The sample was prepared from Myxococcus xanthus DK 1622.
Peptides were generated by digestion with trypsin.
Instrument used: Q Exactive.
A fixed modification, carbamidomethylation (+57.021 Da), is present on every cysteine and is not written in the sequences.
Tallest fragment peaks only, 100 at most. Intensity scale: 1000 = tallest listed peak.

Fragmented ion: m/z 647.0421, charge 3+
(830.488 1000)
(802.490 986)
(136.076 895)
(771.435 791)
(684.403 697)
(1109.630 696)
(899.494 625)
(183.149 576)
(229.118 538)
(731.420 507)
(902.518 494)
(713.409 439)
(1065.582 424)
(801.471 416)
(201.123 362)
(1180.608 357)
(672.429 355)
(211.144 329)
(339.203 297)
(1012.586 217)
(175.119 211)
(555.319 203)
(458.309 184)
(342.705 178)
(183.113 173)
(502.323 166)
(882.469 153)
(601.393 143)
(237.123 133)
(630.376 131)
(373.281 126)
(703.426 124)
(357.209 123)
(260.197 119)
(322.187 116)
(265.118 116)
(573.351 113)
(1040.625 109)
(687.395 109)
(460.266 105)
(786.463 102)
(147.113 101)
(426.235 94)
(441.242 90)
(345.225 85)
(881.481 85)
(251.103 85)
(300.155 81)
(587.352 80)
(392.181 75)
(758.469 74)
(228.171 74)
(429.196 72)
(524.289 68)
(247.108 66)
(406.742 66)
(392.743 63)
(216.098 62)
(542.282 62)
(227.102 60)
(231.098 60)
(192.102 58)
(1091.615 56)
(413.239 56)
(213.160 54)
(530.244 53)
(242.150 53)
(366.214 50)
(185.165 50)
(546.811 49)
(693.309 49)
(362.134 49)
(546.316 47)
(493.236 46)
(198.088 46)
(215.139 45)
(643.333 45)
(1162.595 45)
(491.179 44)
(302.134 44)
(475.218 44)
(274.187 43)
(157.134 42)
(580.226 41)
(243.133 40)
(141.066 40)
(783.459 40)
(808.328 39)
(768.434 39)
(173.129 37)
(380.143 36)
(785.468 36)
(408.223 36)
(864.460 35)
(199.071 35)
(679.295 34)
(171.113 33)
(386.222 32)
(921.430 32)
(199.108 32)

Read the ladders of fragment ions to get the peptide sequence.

Given a precursor m/z of 647.0421 and a charge of 3+, the neutral mass equals 1938.104 Da.

From a start of water plus a proton (19.018), the y ions read from the C-terminal end:
y1 175.119: +156.101 = R
y2 274.187: +99.068 = V
y3 345.225: +71.038 = A
y4 458.309: +113.084 = L/I
y5 587.352: +129.043 = E
y6 684.403: +97.051 = P
y7 771.435: +87.032 = S
y8 899.494: +128.059 = Q
y9 1012.586: +113.092 = L/I
y10 1109.630: +97.044 = P
Taking the last y ion from MH+ leaves 829.48 = a gap that this step does not resolve

b series, reading in from the N-terminus, initial value a proton (1.007):
b? 460.266: +459.259 = a gap that this step does not resolve
b? 573.351: +113.085 = L/I
b? 630.376: +57.025 = G
b? 731.420: +101.044 = T
b? 830.488: +99.068 = V
b? 1040.625: +210.137 = a gap, perhaps L/I + P

These steps get as far as (459.259 Da)LGTVPLQSPELAVR, leaving the gaps open. Mass does not tell L from I, so L stands for either.

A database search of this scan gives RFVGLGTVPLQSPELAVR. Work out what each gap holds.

RFVG weighs 459.259, for the gap of 459.259.
Whole peptide: calculated 1938.105 Da, measured 1938.104.

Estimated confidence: near certain
Identified fragments: 171.113 = internal-GL; 173.129 = internal-TV-CO; 175.119 = y(1)+; 183.113 = internal-TV-H2O; 183.149 = internal-PL-CO; 198.088 = internal-QS-H2O; 199.108 = internal-PE-CO; 201.123 = internal-TV; 211.144 = internal-PL; 215.139 = internal-EL-CO; 216.098 = internal-QS; 227.102 = internal-PE; 242.150 = internal-LQ; 243.133 = internal-EL; 274.187 = y(2)+; 339.203 = internal-PLQ; 342.705 = y(6)++; 345.225 = y(3)+; 357.209 = b(7)-H2O++; 366.214 = b(7)++; 386.222 = y(7)++; 406.742 = b(8)-H2O++; 413.239 = internal-ELAV; 426.235 = internal-PLQS; 441.242 = y(8)-H2O++; 458.309 = y(4)+; 460.266 = b(4)+; 546.316 = y(10)-H2O++; 546.811 = y(10)-NH3++; 555.319 = y(10)++; 573.351 = b(5)+; 587.352 = y(5)+; 630.376 = b(6)+; 684.403 = y(6)+; 703.426 = a(7)+; 713.409 = b(7)-H2O+; 731.420 = b(7)+; 771.435 = y(7)+; 802.490 = a(8)+; 830.488 = b(8)+; 881.481 = y(8)-H2O+; 882.469 = y(8)-NH3+; 899.494 = y(8)+; 1012.586 = y(9)+; 1040.625 = b(10)+; 1091.615 = y(10)-H2O+; 1109.630 = y(10)+